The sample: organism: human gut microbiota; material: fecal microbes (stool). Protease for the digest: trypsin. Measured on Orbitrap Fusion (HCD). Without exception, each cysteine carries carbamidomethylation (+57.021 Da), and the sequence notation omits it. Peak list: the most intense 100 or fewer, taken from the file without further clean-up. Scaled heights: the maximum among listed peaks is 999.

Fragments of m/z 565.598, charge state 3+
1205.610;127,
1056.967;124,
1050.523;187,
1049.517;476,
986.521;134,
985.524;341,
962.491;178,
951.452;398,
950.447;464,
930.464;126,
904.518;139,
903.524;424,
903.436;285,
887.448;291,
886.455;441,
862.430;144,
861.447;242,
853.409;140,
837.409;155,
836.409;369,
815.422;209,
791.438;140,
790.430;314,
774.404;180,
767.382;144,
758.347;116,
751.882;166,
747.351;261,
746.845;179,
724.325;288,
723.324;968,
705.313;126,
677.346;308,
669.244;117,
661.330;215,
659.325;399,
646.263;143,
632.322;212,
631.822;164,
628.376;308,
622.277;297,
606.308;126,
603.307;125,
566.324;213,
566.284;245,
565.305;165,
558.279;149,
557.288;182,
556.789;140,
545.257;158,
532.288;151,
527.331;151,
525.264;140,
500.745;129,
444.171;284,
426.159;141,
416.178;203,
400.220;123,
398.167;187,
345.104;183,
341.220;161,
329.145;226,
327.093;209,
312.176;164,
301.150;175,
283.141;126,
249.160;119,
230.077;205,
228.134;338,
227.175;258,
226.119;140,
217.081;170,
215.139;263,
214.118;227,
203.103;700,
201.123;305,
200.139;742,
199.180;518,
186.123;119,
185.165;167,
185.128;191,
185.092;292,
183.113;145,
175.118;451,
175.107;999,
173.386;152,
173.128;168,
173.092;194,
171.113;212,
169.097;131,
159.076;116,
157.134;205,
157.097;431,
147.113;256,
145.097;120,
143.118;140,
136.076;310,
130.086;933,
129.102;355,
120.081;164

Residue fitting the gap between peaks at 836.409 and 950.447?
They sit 114.038 apart, and that matches asparagine (N) (residue mass 114.043).

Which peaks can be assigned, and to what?
175.118 is y1 +R; 312.176 is y2 +H; 622.277 is y4 +YM[Oxidation]; 723.324 is y5 +T; 836.409 is y6 +I; 950.447 is y7 +N; 1049.517 is y8 +V; 525.264 is y8^2; 1205.610 is y10 +GV; 603.307 is y10^2; 631.822 is y11^2 +G; 746.845 is y13^2 +DD; 203.103 is b2 +TT; 646.263 is b7; 558.279 is y4-CH4SO; 659.325 is y5-CH4SO; 705.313 is y5-H2O; 886.455 is y7-CH4SO; 985.524 is y8-CH4SO; 185.092 is b2-H2O; 175.107 is a2; 214.118 is int(GGV); 230.077 is int(DGG); 329.145 is int(DGGV); 345.104 is int(DDGG); 136.076 is imm. Y; 632.322 is y11^2 M+1; 724.325 is y5 M+1; 747.351 is y13^2 M+1; 837.409 is y6 M+1; 951.452 is y7 M+1; 986.521 is y8-CH4SO M+1; 1050.523 is y8 M+1

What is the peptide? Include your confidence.
TTDDGGVVNITYM[Oxidation]HR
Estimated probability: 99%

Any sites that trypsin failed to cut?
No, none.

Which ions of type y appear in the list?
y1, y2, y4, y5, y6, y7, y8, y10, y11 and y13.